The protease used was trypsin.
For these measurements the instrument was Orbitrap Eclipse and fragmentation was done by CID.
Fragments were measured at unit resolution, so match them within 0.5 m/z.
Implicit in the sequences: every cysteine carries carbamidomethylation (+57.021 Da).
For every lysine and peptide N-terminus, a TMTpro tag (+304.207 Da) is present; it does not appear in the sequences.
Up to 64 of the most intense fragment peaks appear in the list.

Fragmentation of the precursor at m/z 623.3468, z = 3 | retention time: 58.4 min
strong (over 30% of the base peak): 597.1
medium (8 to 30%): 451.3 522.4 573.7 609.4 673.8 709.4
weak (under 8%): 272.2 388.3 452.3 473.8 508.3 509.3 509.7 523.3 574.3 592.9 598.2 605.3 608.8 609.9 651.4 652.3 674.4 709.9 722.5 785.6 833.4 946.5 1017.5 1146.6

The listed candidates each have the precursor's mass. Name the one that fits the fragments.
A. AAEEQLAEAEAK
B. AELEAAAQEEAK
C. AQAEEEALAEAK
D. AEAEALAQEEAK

A
The b and y ions that match come to 8 for A, 3 for B, 6 for C and 3 for D.

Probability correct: 99%
Peak annotations: y1 (451.3); y2 (522.4); y3 (651.4); y4 (722.5); b6 (946.5); b6 2+ (473.8); b8 (1146.6); b9 2+ (609.4); b10 2+ (673.8); b11 2+ (709.4); y1 isotope (452.3); y2 isotope (523.3); y3 isotope (652.3)